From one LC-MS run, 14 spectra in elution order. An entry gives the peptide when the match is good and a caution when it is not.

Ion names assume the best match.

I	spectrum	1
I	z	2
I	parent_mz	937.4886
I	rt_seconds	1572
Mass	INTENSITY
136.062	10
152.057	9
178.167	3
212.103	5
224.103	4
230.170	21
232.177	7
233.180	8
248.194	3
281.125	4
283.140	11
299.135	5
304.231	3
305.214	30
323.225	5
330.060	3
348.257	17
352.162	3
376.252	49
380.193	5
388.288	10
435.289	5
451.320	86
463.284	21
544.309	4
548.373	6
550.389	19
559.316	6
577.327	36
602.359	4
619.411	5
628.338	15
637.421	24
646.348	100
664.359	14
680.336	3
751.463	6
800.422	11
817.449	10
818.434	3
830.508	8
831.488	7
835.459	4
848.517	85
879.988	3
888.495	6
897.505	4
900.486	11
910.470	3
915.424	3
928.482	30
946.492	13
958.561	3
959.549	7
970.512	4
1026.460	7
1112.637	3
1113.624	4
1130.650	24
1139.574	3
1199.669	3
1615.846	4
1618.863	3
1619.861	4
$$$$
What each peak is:
451.320 → y1
550.389 → y2
637.421 → y3
751.463 → y4
848.517 → y5
1130.650 → y8
376.252 → b1
463.284 → b2
577.327 → b3
1026.460 → b7
619.411 → y3-H2O
830.508 → y5-H2O
831.488 → y5-NH3
958.561 → y6-H2O
959.549 → y6-NH3
1112.637 → y8-H2O
1113.624 → y8-NH3
1199.669 → y9-H3PO4
559.316 → b3-H2O
646.348 → b4-H3PO4
800.422 → b6-H3PO4
1139.574 → b9-H3PO4
348.257 → a1
435.289 → a2
888.495 → parent-H3PO4(2+)
928.482 → parent-H2O(2+)
212.103 → int. PN
281.125 → int. PNS-H2O
283.140 → int. PGQ
299.135 → int. PNS
380.193 → int. PGQP
305.214 → tag ion
Potential peptides:
#1 [+304.2071]-ASNS[+79.9663]PGQPNSVK[+304.2071], probability 99%
Molecular formula: C64[13C]14H131N18[15N]4O28P
Theoretical neutral mass: 1872.9592 Da
Precursor error: +1.8 ppm
Bond coverage: 9 of 11
From protein: RNA-binding protein 25 (Rbm25, B2RY56)
Position in protein: 669-680

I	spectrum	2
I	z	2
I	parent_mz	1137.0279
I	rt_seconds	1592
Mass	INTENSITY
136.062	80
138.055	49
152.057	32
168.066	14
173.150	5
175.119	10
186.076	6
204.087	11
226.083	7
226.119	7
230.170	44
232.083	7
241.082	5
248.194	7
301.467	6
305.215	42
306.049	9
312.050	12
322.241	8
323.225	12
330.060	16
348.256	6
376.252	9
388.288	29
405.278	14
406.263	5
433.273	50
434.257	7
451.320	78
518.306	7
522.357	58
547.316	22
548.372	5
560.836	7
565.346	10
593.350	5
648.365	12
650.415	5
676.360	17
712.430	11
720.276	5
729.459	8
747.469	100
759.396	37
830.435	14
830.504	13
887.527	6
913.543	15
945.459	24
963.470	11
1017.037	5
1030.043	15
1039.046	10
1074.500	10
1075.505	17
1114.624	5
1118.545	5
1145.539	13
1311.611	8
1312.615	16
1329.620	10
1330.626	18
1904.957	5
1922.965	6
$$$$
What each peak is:
451.320 → y1
522.357 → y2
650.415 → y3
747.469 → y4
433.273 → b1
547.316 → b2
676.360 → b3
729.459 → y4-H2O
830.504 → y5-H3PO4
759.396 → b4-H3PO4
830.435 → b5-H3PO4
945.459 → b6-H3PO4
1074.500 → b7-H3PO4
1145.539 → b8-H3PO4
405.278 → a1
648.365 → a3
226.119 → int. PQ
305.215 → tag ion
1075.505 → b7-H3PO4 13C
Potential peptides:
#1 [+304.2071]-QNET[+79.9663]ADEATT[+79.9663]PQAK[+304.2071] as its M+1 isotope, probability 95%
Molecular formula: C76[13C]14H150N20[15N]4O39P2
Theoretical neutral mass: 2271.0318 Da
Bond coverage: 7 of 13
From protein: Nucleolar and coiled-body phosphoprotein 1 (Nolc1, E9Q5C9)
Position in protein: 591-604

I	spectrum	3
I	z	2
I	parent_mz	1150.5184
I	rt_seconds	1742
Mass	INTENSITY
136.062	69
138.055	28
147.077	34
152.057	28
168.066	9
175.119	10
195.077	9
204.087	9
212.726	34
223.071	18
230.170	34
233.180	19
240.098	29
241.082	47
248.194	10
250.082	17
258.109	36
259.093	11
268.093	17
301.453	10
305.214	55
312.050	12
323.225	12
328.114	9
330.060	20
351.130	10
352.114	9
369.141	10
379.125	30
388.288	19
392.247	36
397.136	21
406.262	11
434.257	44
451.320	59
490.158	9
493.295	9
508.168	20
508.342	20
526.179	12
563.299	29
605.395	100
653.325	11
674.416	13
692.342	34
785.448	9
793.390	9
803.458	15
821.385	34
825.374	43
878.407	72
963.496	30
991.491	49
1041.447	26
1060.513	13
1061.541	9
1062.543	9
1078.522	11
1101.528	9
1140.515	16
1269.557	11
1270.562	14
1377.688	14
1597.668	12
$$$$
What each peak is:
451.320 → y1
508.342 → y2
605.395 → y3
392.247 → b1
493.295 → b2
653.325 → b3
825.374 → b5
1041.447 → b7
1140.515 → b8
1269.557 → b9
674.416 → y4-H3PO4
803.458 → y5-H3PO4
1061.541 → y7-H3PO4
692.342 → b4-H2O
305.214 → tag ion
1062.543 → y7-H3PO4 13C
1270.562 → b9 13C
Potential peptides:
#1 [+304.2071]-STC[+57.0215]GDSEVEEES[+79.9663]PGK[+304.2071] as its M+1 isotope, probability 99%
Molecular formula: C78[13C]14H150N19[15N]4O40PS
Theoretical neutral mass: 2298.0220 Da
Bond coverage: 10 of 14
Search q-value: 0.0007
From protein: Bromodomain-containing protein 1 (Brd1, G5E8P1)
Position in protein: 803-817

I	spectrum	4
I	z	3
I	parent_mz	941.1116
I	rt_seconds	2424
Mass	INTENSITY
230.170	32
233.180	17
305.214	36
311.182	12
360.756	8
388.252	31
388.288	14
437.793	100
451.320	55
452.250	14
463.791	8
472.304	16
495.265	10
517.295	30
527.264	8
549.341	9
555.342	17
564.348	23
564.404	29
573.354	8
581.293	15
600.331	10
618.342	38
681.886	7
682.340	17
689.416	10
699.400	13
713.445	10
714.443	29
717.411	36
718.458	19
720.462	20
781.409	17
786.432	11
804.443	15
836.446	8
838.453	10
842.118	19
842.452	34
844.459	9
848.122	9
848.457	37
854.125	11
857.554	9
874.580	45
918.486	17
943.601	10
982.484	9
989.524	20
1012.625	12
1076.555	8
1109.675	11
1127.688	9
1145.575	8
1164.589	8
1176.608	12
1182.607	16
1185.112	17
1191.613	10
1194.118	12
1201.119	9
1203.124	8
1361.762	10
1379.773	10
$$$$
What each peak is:
451.320 → y1
564.404 → y2
360.756 → y3(2+)
874.580 → y5
437.793 → y5(2+)
452.250 → b1
581.293 → b2
682.340 → b3
781.409 → b4
982.484 → b6
857.554 → y5-NH3
943.601 → y6-H3PO4
472.304 → y6-H3PO4(2+)
1127.688 → y8-H3PO4
564.348 → y8-H3PO4(2+)
517.295 → b2-CH4SO
618.342 → b3-CH4SO
717.411 → b4-CH4SO
804.443 → b5-CH4SO
918.486 → b6-CH4SO
989.524 → b7-CH4SO
311.182 → int. PGR
305.214 → tag ion
Potential peptides:
#1 [+304.2071]-M[+15.9949]ETVSNAS[+79.9663]SSSNPSS[+79.9663]PGRIK[+304.2071] as its M+1 isotope, probability 30%
#2 [+304.2071]-M[+15.9949]ETVSNASS[+79.9663]SSNPSS[+79.9663]PGRIK[+304.2071] as its M+1 isotope, probability 25%
#3 [+304.2071]-M[+15.9949]ETVSNASSS[+79.9663]SNPSS[+79.9663]PGRIK[+304.2071] as its M+1 isotope, probability 20%
#4 [+304.2071]-M[+15.9949]ETVSNASSSS[+79.9663]NPSS[+79.9663]PGRIK[+304.2071] as its M+1 isotope, probability 20%
From protein: Sister chromatid cohesion protein PDS5 homolog B (Pds5b, Q4VA53)
Position in protein: 1152-1171

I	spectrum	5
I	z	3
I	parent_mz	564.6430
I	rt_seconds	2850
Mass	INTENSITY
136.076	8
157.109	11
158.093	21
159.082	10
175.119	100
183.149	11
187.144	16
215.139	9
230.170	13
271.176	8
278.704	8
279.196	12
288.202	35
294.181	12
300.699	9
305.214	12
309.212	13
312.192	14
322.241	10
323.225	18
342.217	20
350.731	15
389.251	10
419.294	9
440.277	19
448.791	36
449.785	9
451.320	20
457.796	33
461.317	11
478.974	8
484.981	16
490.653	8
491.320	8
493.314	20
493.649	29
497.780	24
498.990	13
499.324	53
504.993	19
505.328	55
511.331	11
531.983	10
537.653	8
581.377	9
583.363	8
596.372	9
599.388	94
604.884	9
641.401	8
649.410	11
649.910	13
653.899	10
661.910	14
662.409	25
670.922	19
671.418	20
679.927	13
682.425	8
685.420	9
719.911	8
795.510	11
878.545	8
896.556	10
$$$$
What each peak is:
175.119 → y1
288.202 → y2
389.251 → y3
599.388 → y5
461.317 → b1
309.212 → b2(2+)
157.109 → y1-H2O
158.093 → y1-NH3
271.176 → y2-NH3
581.377 → y5-H2O
682.425 → y6-H3PO4
795.510 → y7-H3PO4
300.699 → b2-NH3(2+)
350.731 → b3-H3PO4(2+)
497.780 → b5-H3PO4(2+)
294.181 → int. PLT-H2O
312.192 → int. PLT
305.214 → tag ion
Potential peptides:
#1 [+304.2071]-RRT[+79.9663]LT[+79.9663]PLTLR as its M+1 isotope, probability 99%
Molecular formula: C61[13C]7H126N20[15N]2O23P2
Theoretical neutral mass: 1689.9017 Da
Bond coverage: 6 of 9
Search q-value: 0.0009
From protein: Ankyrin-1 (Ank1, Q02357)
Position in protein: 1372-1381

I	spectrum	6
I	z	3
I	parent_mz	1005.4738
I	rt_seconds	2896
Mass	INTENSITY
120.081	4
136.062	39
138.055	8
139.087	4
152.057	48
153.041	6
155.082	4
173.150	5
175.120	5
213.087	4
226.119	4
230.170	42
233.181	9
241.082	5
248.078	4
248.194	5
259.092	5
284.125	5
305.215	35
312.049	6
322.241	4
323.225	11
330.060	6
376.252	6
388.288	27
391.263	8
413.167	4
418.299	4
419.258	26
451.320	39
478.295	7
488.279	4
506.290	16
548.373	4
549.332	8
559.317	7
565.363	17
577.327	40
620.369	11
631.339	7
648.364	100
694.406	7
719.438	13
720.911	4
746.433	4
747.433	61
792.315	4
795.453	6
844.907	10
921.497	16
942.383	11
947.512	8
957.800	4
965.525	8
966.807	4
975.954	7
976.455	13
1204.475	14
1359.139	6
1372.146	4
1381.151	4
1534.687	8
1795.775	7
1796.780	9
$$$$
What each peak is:
451.320 → y1
565.363 → y2
694.406 → y3
795.453 → y4
419.258 → b1
506.290 → b2
577.327 → b3
648.364 → b4
747.433 → b5
844.907 → b13(2+)
975.954 → b15(2+)
965.525 → y6-H3PO4
488.279 → b2-H2O
559.317 → b3-H2O
631.339 → b4-NH3
391.263 → a1
478.295 → a2
549.332 → a3
620.369 → a4
719.438 → a5
155.082 → int. PG
241.082 → int. EE-H2O
259.092 → int. EE
284.125 → int. PGE
413.167 → int. PGEE
120.081 → Imm-F
305.215 → tag ion
976.455 → b15(2+) 13C
Potential peptides:
#1 [+304.2071]-NSAAVPGEEEREDFDTS[+79.9663]TENK[+304.2071] as its M+1 isotope, probability 65%
#2 [+304.2071]-NSAAVPGEEEREDFDT[+79.9663]STENK[+304.2071] as its M+1 isotope, probability 30%
From protein: Bromodomain adjacent to zinc finger domain protein 1A (Baz1a, G3UWZ0)
Position in protein: 696-716

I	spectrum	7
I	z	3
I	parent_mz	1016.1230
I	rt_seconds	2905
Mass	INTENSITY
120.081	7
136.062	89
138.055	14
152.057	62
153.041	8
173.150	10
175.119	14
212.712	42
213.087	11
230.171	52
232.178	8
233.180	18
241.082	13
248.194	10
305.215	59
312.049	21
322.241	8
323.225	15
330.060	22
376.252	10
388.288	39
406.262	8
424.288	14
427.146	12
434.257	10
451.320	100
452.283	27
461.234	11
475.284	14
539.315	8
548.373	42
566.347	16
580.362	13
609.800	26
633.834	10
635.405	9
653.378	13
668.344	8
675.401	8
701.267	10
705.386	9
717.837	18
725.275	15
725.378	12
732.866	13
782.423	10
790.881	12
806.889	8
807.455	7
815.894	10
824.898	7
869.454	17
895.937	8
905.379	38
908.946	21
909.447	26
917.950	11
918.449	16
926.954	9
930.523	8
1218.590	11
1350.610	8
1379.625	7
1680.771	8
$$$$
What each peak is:
451.320 → y1
566.347 → y2
653.378 → y3
782.423 → y4
869.454 → y5
434.257 → b1
705.386 → b3
461.234 → b5(2+)
1218.590 → b8-H3PO4
609.800 → b8-H3PO4(2+)
406.262 → a1
305.215 → tag ion
Potential peptides:
#1 [+304.2071]-ERDSELS[+79.9663]DSDSGYGVGHSESDK[+304.2071] as its M+2 isotope, probability 65%
#2 [+304.2071]-ERDS[+79.9663]ELSDSDSGYGVGHSESDK[+304.2071] as its M+2 isotope, probability 20%
From protein: E3 ubiquitin-protein ligase UHRF1 (Uhrf1, Q8VDF2)
Position in protein: 85-106

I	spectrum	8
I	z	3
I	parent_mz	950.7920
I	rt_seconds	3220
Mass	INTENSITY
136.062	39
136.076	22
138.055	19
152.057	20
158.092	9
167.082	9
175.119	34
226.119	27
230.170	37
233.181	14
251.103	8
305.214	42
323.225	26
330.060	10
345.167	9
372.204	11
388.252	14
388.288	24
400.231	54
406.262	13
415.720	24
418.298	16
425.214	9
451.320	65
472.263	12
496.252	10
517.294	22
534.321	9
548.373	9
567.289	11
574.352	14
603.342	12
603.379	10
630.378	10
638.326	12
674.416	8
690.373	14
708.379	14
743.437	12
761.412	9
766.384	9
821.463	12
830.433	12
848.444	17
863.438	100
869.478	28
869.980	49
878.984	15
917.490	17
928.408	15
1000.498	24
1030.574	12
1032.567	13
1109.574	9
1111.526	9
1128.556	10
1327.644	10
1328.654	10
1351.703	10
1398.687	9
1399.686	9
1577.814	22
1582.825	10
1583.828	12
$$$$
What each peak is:
175.119 → y1
425.214 → y3
496.252 → y4
567.289 → y5
638.326 → y6
766.384 → y7
863.438 → y8
1000.498 → y9
1128.556 → y10
1327.644 → y12
1398.687 → y13
406.262 → b1
534.321 → b2
158.092 → y1-NH3
1111.526 → y10-NH3
517.294 → b2-NH3
603.342 → b3-H3PO4
690.373 → b4-H3PO4
761.412 → b5-H3PO4
848.444 → b6-H3PO4
928.408 → b6-H2O
1032.567 → b8-H3PO4
136.076 → Imm-Y
305.214 → tag ion
1328.654 → y12 13C
1399.686 → y13 13C
Potential peptides:
#1 [+304.2071]-TQS[+79.9663]SASLAASYAAQQHPQAAASYR as its M+1 isotope, probability 55%
#2 [+304.2071]-TQSS[+79.9663]ASLAASYAAQQHPQAAASYR as its M+1 isotope, probability 25%
#3 [+304.2071]-TQSSAS[+79.9663]LAASYAAQQHPQAAASYR as its M+1 isotope, probability 20%
From protein: RNA-binding protein 14 (Rbm14, Q8C2Q3)
Position in protein: 518-541

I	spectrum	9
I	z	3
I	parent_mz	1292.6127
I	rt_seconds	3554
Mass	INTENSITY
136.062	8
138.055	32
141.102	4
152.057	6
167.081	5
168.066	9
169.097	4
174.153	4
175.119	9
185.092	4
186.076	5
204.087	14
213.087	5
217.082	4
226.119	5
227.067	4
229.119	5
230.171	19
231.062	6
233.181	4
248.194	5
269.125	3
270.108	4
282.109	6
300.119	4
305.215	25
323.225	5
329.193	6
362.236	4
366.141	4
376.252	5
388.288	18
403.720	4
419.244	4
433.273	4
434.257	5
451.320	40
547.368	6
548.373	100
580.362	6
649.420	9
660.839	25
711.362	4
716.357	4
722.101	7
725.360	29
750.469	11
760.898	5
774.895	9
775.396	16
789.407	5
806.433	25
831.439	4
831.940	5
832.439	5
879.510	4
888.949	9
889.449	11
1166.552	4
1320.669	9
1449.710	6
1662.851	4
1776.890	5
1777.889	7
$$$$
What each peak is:
451.320 → y1
548.373 → y2
649.420 → y3
750.469 → y4
879.510 → y5
434.257 → b1
806.433 → b4
403.720 → b4(2+)
1320.669 → b9
660.839 → b9(2+)
1449.710 → b10
725.360 → b10(2+)
774.895 → b11(2+)
831.439 → b12(2+)
1776.890 → b13
888.949 → b13(2+)
789.407 → b4-NH3
716.357 → b10-H2O(2+)
217.082 → int. TD
229.119 → int. DL
305.215 → tag ion
775.396 → b11(2+) 13C
831.940 → b12(2+) 13C
832.439 → b12(2+) 13C2
889.449 → b13(2+) 13C
1777.889 → b13 13C
Potential peptides:
#1 [+304.2071]-ERTDLTQGDEVIDTTSEAGETSS[+79.9663]TSETTPK[+304.2071] as its M+2 isotope, probability 15%
#2 [+304.2071]-ERTDLTQGDEVIDTTSEAGETSSTS[+79.9663]ETTPK[+304.2071] as its M+2 isotope, probability 15%
#3 [+304.2071]-ERTDLTQGDEVIDTTSEAGETS[+79.9663]STSETTPK[+304.2071] as its M+2 isotope, probability 15%
#4 [+304.2071]-ERTDLTQGDEVIDTTS[+79.9663]EAGETSSTSETTPK[+304.2071] as its M+2 isotope, probability 10%

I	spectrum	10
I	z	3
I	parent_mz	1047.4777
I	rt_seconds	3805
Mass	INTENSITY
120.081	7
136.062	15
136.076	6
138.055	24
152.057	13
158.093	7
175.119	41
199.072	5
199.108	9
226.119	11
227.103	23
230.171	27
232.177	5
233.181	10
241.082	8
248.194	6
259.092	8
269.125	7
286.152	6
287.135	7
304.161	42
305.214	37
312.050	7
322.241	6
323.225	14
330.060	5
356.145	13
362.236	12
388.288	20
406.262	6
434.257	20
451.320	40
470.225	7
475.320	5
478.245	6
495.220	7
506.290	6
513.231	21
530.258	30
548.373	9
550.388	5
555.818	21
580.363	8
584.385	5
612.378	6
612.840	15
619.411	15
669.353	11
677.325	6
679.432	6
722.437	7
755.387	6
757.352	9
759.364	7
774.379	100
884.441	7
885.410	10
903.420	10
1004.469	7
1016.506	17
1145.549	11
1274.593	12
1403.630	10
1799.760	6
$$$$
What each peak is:
175.119 → y1
304.161 → y2
530.258 → y4
677.325 → y5
774.379 → y6
903.420 → y7
1016.506 → y8
1145.549 → y9
1274.593 → y10
1403.630 → y11
434.257 → b1
555.818 → b4(2+)
612.840 → b5(2+)
158.093 → y1-NH3
286.152 → y2-H2O
287.135 → y2-NH3
513.231 → y4-NH3
757.352 → y6-NH3
885.410 → y7-H2O
755.387 → b8-H3PO4(2+)
406.262 → a1
199.108 → int. EP-CO
227.103 → int. EP
241.082 → int. EE-H2O
259.092 → int. EE
356.145 → int. PEE
120.081 → Imm-F
305.214 → tag ion
Potential peptides:
#1 [+304.2071]-EK[+304.2071]EDNSS[+79.9663]EEEEEIEPFPEER as its M+1 isotope, probability 55%
#2 [+304.2071]-EK[+304.2071]EDNS[+79.9663]SEEEEEIEPFPEER as its M+1 isotope, probability 45%
From protein: AT-rich interactive domain-containing protein 4B (Arid4b, A2CG63)
Position in protein: 290-309

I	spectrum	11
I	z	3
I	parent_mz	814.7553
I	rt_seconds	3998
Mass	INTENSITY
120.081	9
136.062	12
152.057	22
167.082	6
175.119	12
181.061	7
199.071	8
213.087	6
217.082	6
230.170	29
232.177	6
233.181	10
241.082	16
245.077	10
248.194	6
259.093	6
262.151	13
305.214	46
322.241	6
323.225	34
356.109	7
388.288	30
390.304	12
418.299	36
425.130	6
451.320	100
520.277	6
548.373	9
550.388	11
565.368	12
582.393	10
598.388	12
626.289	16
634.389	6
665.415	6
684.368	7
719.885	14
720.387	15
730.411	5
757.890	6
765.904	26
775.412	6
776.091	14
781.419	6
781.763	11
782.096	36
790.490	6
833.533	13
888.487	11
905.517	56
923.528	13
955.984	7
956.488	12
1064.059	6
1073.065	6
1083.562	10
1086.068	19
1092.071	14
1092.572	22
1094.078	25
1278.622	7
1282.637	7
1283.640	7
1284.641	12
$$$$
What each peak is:
451.320 → y1
598.388 → y2
684.368 → y9(2+)
719.885 → y10(2+)
418.299 → b1
565.368 → b2
520.277 → y6-H2O(2+)
634.389 → b3-H3PO4
790.490 → b4-H3PO4
905.517 → b5-H3PO4
765.904 → b11-H3PO4(2+)
390.304 → a1
781.763 → parent-H3PO4(3+)
120.081 → Imm-F
305.214 → tag ion
720.387 → y10(2+) 13C
782.096 → parent-H3PO4(3+) 13C
Potential peptides:
#1 [+304.2071]-LFS[+79.9663]RDAPGREDNTFK[+304.2071] as its M+1 isotope, probability 99%
Molecular formula: C92[13C]14H168N25[15N]4O34P
Theoretical neutral mass: 2440.2397 Da
Bond coverage: 6 of 14
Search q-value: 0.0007
From protein: Myelin basic protein (Mbp, P04370)
Position in protein: 94-108

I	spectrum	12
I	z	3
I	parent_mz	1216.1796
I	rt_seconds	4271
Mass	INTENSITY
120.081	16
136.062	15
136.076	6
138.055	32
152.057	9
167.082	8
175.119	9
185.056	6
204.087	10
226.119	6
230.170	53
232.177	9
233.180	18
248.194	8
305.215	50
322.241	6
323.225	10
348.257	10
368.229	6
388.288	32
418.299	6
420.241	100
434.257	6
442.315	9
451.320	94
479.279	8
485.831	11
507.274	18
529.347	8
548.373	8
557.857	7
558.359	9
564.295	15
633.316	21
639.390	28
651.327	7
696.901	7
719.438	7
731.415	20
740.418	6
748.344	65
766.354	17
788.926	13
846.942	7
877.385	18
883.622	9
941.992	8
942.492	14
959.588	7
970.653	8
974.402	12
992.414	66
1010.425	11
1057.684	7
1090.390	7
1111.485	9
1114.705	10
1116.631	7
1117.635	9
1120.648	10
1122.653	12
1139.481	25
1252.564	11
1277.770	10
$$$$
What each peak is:
451.320 → y1
883.622 → y2
442.315 → y2(2+)
970.653 → y3
485.831 → y3(2+)
1057.684 → y4
529.347 → y4(2+)
1114.705 → y5
557.857 → y5(2+)
1277.770 → y6
639.390 → y6(2+)
696.901 → y7(2+)
420.241 → b1
507.274 → b2
564.295 → b3
1090.390 → b7
731.415 → y8-H3PO4(2+)
788.926 → y9-H3PO4(2+)
633.316 → b4-H3PO4
748.344 → b5-H3PO4
877.385 → b6-H3PO4
992.414 → b7-H3PO4
1139.481 → b8-H3PO4
1252.564 → b9-H3PO4
479.279 → a2
120.081 → Imm-F
136.076 → Imm-Y
305.215 → tag ion
558.359 → y5(2+) 13C
Potential peptides:
#1 [+304.2071]-DSGS[+79.9663]DEDFLM[+15.9949]EDDDDS[+79.9663]DYGSSK[+304.2071]K[+304.2071] as its M+1 isotope, probability 99%
Molecular formula: C126[13C]21H226N28[15N]6O66P2S
Theoretical neutral mass: 3644.5096 Da
Bond coverage: 11 of 22
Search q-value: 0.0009
From protein: Nuclear ubiquitous casein and cyclin-dependent kinase substrate 1 (Nucks1, Q80XU3)
Position in protein: 129-151

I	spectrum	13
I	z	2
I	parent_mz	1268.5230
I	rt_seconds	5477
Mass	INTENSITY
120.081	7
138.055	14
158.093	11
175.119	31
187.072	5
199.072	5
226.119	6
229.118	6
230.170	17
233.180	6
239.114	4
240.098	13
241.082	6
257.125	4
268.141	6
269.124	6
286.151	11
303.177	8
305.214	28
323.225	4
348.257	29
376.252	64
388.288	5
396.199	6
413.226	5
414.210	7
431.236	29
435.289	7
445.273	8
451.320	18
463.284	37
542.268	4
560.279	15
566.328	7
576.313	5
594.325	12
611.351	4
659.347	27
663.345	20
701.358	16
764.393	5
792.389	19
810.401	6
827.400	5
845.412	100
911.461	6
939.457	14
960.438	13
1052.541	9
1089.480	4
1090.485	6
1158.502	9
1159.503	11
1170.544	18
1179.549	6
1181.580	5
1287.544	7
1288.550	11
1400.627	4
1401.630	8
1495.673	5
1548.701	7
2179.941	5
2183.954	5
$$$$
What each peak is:
175.119 → y1
303.177 → y2
431.236 → y3
560.279 → y4
659.347 → y5
845.412 → y7
960.438 → y8
1089.480 → y9
376.252 → b1
463.284 → b2
594.325 → b3
158.093 → y1-NH3
286.151 → y2-NH3
413.226 → y3-H2O
414.210 → y3-NH3
542.268 → y4-H2O
827.400 → y7-H2O
1158.502 → y10-H3PO4
1287.544 → y11-H3PO4
1400.627 → y12-H3PO4
445.273 → b2-H2O
576.313 → b3-H2O
663.345 → b4-H3PO4
792.389 → b5-H3PO4
939.457 → b6-H3PO4
1052.541 → b7-H3PO4
1181.580 → b8-H3PO4
348.257 → a1
435.289 → a2
566.328 → a3
187.072 → int. GE
229.118 → int. EV
257.125 → int. QQ
120.081 → Imm-F
305.214 → tag ion
1090.485 → y9 13C
1159.503 → y10-H3PO4 13C
1288.550 → y11-H3PO4 13C
1401.630 → y12-H3PO4 13C
Potential peptides:
#1 [+304.2071]-ASMS[+79.9663]EFLES[+79.9663]EDGEVEQQR as its M+1 isotope, probability 99%
Molecular formula: C92[13C]7H158N24[15N]2O45P2S
Theoretical neutral mass: 2534.0246 Da
Bond coverage: 11 of 17
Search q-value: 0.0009
From protein: Polycomb protein Suz12 (Suz12, Q80U70)
Position in protein: 540-557

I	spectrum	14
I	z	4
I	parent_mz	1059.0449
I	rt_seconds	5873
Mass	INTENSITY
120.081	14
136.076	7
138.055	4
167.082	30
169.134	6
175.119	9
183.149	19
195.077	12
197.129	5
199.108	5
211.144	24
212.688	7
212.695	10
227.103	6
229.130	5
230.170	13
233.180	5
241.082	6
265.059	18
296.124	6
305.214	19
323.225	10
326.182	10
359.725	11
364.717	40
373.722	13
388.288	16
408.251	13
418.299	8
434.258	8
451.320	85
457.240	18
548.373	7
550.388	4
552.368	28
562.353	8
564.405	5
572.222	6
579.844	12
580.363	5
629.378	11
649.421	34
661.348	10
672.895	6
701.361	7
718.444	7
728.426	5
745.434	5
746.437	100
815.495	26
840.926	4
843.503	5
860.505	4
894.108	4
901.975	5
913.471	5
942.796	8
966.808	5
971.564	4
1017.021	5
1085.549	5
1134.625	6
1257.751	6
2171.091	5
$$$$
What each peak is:
451.320 → y1
552.368 → y2
649.421 → y3
913.471 → y5
457.240 → y5(2+)
434.258 → b1
579.844 → b7(2+)
1257.751 → b8
629.378 → b8(2+)
672.895 → b9(2+)
901.975 → b13(2+)
1017.021 → b15(2+)
1085.549 → b16(2+)
942.796 → b23(3+)
718.444 → y4-H3PO4
359.725 → y4-H3PO4(2+)
815.495 → y5-H3PO4
408.251 → y5-H3PO4(2+)
305.214 → tag ion
Potential peptides:
#1 [+304.2071]-ERVQEVLVSAEEETEHPGNSATEALPLVPS[+79.9663]PTK[+304.2071] as its M+1 isotope, probability 45%
#2 [+304.2071]-ERVQEVLVSAEEETEHPGN[+0.9840]SATEALPLVPS[+79.9663]PTK[+304.2071], probability 45%
From protein: Hemogen (Hemgn, Q9ERZ0)
Position in protein: 95-127

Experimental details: The sample material stems from Mus musculus. Sample details: run type: fraction series; material: leukemia cells from xenograft; health: CRLF2-rearranged Ph-like B-cell acute lymphoblastic leukemia; treatment: ruxolitinib in vivo; extract: TiO2 phosphopeptide enrichment; mixed channels: ruxolitinib 0, 3, 7, 28, 56 days in two xenograft models; fraction: 7. Digestion: trypsin. The mass spectrometer used was Q Exactive HF, with HCD as the fragmentation method.